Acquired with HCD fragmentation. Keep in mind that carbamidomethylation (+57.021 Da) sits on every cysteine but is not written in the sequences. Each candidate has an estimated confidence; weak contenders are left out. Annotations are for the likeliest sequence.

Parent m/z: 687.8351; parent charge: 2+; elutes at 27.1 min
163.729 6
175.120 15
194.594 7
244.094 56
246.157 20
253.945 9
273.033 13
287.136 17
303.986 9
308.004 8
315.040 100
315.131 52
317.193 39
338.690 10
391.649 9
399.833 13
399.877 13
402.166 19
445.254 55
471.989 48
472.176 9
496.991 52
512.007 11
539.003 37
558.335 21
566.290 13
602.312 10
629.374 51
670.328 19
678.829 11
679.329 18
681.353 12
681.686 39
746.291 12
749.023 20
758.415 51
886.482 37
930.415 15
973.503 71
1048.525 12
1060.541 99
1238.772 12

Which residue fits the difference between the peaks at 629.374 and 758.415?
gap=129.041; residue=glutamate (E); residue mass=129.043

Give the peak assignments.
175.120 -> y1, 246.157 -> y2, 317.193 -> y3, 445.254 -> y4, 558.335 -> y5, 629.374 -> y6, 758.415 -> y7, 886.482 -> y8, 973.503 -> y9, 1060.541 -> y10, 566.290 -> y11^2, 244.094 -> b3, 315.131 -> b4, 402.166 -> b5, 746.291 -> b8, 930.415 -> b10, 287.136 -> a4, 678.829 -> prec-18^2, 679.329 -> prec-17^2

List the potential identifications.
GDAASSQEALQAAR - confident, 99%

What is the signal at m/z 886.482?
m/z 886.482: y8, the last 8 residues (QEALQAAR), charge 1+.